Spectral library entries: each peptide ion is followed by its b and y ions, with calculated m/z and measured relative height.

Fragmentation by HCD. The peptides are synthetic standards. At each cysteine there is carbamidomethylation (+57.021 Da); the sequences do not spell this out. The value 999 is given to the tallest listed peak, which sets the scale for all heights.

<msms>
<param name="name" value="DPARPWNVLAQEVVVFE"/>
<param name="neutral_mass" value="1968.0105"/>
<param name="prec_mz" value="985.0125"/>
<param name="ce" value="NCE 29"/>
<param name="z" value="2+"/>
<mz>148.060 213.087 295.129 394.197 440.225 468.738 493.266 525.280 560.799 592.334 624.828 689.349 721.377 723.357 738.883 788.418 837.400 837.952 849.435 911.486 920.472 936.469 1049.553 1120.590 1248.648 1377.691 1476.759 1575.828</mz>
<rel_int>18 5 254 52 66 33 28 75 111 7 199 999 5 22 492 213 24 44 5 4 3 86 136 121 42 32 21 6</rel_int>
<assignment>"y1+" "b2+" "y2+" "y3+" "b4+" "b8++" "y4+" "b9++" "b10++" "y5+" "b11++" "b12++" "y6+" "b6+" "b13++" "b14++" "b7+" "b15++" "y7+" "b16++" "y8+" "b8+" "b9+" "b10+" "b11+" "b12+" "b13+" "b14+"</assignment>
</msms>

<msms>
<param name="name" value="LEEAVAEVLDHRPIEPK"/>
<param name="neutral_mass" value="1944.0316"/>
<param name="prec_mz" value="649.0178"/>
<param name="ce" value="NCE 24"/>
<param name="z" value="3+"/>
<mz>147.113 187.108 243.134 244.166 372.177 438.756 443.214 496.270 542.282 552.812 602.346 613.319 666.867 702.386 730.381 751.920 787.438 851.444 851.960 876.505 916.481</mz>
<rel_int>79 37 418 140 104 73 87 39 57 31 71 49 86 433 60 270 298 209 999 49 248</rel_int>
<assignment>"y1+" "y3++" "b2+" "y2+" "b3+" "y7++" "b4+" "y8++" "b5+" "y9++" "y10++" "b6+" "y11++" "y12++" "b13++" "y13++" "y14++" "b15++" "y15++" "y7+" "y16++"</assignment>
</msms>

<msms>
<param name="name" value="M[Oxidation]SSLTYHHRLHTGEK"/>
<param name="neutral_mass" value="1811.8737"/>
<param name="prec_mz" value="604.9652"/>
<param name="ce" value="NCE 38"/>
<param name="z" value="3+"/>
<mz>147.113 167.092 235.075 333.177 434.225 557.797 639.329 689.852 690.336 699.302 769.370 789.910 833.426 840.469 977.528</mz>
<rel_int>999 196 445 221 300 413 325 515 242 388 159 246 189 214 437</rel_int>
<assignment>"y1+" "y3++" "b2+" "y3+" "y4+" "y9++" "y10++" "y11++" "b11++" "b6+" "b13++" "y13++" "y14++" "y7+" "y8+"</assignment>
</msms>

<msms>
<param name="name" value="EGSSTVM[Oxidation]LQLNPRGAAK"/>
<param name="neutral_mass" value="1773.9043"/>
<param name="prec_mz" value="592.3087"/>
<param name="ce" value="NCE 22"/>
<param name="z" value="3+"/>
<mz>147.113 300.185 357.206 413.748 477.778 534.320 607.837 657.372 707.895 751.411 794.927</mz>
<rel_int>73 59 94 89 142 248 996 999 517 301 185</rel_int>
<assignment>"y1+" "y6++" "y7++" "y8++" "y9++" "y10++" "y11++" "y12++" "y13++" "y14++" "y15++"</assignment>
</msms>